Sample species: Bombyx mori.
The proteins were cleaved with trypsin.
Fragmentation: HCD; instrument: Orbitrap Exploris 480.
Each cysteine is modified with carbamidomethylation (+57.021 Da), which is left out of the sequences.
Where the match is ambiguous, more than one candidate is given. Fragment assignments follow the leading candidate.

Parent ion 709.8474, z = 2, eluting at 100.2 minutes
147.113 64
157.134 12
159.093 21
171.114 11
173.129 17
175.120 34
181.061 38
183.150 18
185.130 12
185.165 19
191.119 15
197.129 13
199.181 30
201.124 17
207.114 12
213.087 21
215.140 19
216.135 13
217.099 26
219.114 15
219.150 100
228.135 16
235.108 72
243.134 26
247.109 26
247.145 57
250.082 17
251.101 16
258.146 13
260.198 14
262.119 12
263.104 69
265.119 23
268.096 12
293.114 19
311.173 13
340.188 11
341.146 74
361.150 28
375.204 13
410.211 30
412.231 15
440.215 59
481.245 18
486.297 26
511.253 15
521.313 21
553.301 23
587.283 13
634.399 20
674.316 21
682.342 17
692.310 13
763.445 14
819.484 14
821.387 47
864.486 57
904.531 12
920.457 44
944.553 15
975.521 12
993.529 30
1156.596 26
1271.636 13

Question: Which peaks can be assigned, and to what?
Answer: y1 147.113 | a2 235.108 | y2 260.198 | b2 263.104 | internal LNF 375.204 | y4 521.313 | y5 634.399 | y6 763.445 | y7 864.486 | y8-H2O 975.521 | y8 993.529 | y9 1156.596 | y10 1271.636

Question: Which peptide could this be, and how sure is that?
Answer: FDYETELNFIK (99%)

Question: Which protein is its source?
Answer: Carboxylic ester hydrolase (A0A8R2ATU9), residues 467 to 477; it is shared, with other genes numbering 2.

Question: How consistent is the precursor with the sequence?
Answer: We calculate m/z 709.8456, so the error is +2.6 ppm.

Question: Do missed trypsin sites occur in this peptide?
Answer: No missed cleavages.

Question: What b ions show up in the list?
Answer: b2.